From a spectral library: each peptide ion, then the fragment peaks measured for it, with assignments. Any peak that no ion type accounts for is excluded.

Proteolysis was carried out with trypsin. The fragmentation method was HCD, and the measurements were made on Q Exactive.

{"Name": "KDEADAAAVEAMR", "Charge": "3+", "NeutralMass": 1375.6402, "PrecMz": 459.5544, "msms": {"506.239": [100, "y4"],"377.196": [55, "y3"],"201.123": [50, "int(VE-CO)"],"605.308": [47, "y5"],"630.272": [42, "b6"],"772.347": [41, "b8"],"701.308": [39, "b7"],"175.119": [37, "y1"],"676.344": [35, "y6"],"143.118": [25, "int(AV-CO)"],"171.113": [21, "int(AV)"],"559.236": [17, "b5"],"289.133": [11, "y2-NH3"],"306.159": [10, "y2"],"229.118": [9, "int(VE)"],"488.227": [8, "y4-H2O"],"444.208": [8, "b4"],"102.055": [8, "immonium E"],"158.092": [7, "y1-NH3"],"244.128": [6, "b2"],"541.224": [6, "b5-H2O"]}}
Probability: 0.99